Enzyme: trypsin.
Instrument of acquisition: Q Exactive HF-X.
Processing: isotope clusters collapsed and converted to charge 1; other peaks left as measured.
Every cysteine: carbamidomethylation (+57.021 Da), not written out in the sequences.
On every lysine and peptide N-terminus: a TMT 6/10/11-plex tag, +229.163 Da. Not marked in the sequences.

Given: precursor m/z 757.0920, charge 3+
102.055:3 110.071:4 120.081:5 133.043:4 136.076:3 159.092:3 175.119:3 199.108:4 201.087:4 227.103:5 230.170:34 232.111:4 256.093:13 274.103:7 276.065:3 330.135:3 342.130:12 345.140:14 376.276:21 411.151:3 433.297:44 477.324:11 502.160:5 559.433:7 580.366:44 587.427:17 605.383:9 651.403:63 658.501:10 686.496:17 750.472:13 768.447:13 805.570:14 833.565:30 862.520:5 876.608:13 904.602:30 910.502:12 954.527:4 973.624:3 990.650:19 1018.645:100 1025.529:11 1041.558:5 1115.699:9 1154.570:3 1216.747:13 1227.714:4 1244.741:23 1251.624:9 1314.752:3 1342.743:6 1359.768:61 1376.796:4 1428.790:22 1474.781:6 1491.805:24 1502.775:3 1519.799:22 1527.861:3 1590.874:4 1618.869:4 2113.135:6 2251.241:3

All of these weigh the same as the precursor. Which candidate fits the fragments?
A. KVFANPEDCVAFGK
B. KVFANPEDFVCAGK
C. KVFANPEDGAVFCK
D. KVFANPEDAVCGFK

A, sequence KVFANPEDCVAFGK. How many b and y ions match? 19 for A, 14 for B, 13 for C and 14 for D.

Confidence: very strong
Peak assignments: b5 at 1018.645, y4 at 651.403, b8 at 1359.768, y3 at 580.366, y2 at 433.297, whole tag at 230.170, b3 at 833.565, b4 at 904.602, a9 at 1491.805, b7 at 1244.741, b9 at 1519.799, y1 at 376.276, a5 at 990.650, b2 at 686.496, b1 at 587.427, a3 at 805.570, a4 at 876.608, a7 at 1216.747, y5 at 750.472, y6 at 910.502, internal PED at 342.130, y7 at 1025.529, a2 at 658.501, b6 at 1115.699, y9 at 1251.624, a1 at 559.433, b8-NH3 at 1342.743, imm(F) at 120.081, internal PE at 227.103, internal PEDC at 502.160, b10 at 1618.869, internal PE-CO at 199.108, b7-NH3 at 1227.714, imm(C(cam)) at 133.043, a10 at 1590.874, internal DC at 276.065, y8 at 1154.570, b9-NH3 at 1502.775, imm(E) at 102.055